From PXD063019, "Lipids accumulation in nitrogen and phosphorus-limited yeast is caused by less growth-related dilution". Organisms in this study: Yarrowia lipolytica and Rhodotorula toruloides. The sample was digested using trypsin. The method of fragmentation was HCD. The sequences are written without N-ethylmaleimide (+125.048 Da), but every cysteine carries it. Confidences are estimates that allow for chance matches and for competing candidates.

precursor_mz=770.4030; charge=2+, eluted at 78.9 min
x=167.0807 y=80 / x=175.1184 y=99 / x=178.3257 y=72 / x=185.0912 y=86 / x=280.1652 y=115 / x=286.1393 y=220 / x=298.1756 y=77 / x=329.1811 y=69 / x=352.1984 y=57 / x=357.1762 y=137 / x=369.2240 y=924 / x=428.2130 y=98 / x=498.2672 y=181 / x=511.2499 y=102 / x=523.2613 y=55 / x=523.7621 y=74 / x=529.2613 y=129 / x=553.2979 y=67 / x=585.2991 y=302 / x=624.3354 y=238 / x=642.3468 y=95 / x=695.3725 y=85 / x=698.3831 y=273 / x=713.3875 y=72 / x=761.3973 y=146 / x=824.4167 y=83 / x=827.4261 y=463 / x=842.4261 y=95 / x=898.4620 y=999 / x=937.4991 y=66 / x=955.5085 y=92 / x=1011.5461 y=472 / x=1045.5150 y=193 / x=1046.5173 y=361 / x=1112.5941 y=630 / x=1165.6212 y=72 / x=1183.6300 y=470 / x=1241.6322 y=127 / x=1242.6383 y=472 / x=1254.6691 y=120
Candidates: {"GDLAATLAELSEPPR": "99%"}
Mods: none; Monoisotopic mass: 1538.7940 Da; Matched intensity: 79%; Bonds covered: 11 of 14; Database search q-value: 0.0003; Protein's organism: Rhodotorula toruloides
Peak labels:
x=167.0807 y=80 = n/a / x=175.1184 y=99 = y(1) / x=178.3257 y=72 = n/a / x=185.0912 y=86 = n/a / x=280.1652 y=115 = n/a / x=286.1393 y=220 = b(3) / x=298.1756 y=77 = n/a / x=329.1811 y=69 = a(4) / x=352.1984 y=57 = y(3)-NH3 / x=357.1762 y=137 = b(4) / x=369.2240 y=924 = y(3) / x=428.2130 y=98 = b(5) / x=498.2672 y=181 = y(4) / x=511.2499 y=102 = b(6)-H2O / x=523.2613 y=55 = n/a / x=523.7621 y=74 = n/a / x=529.2613 y=129 = b(6) / x=553.2979 y=67 = n/a / x=585.2991 y=302 = y(5) / x=624.3354 y=238 = b(7)-H2O / x=642.3468 y=95 = b(7) / x=695.3725 y=85 = b(8)-H2O / x=698.3831 y=273 = y(6) / x=713.3875 y=72 = b(8) / x=761.3973 y=146 = parent-H2O++ / x=824.4167 y=83 = b(9)-H2O / x=827.4261 y=463 = y(7) / x=842.4261 y=95 = b(9) / x=898.4620 y=999 = y(8) / x=937.4991 y=66 = b(10)-H2O / x=955.5085 y=92 = b(10) / x=1011.5461 y=472 = y(9) / x=1045.5150 y=193 = n/a / x=1046.5173 y=361 = n/a / x=1112.5941 y=630 = y(10) / x=1165.6212 y=72 = y(11)-H2O / x=1183.6300 y=470 = y(11) / x=1241.6322 y=127 = n/a / x=1242.6383 y=472 = n/a / x=1254.6691 y=120 = y(12)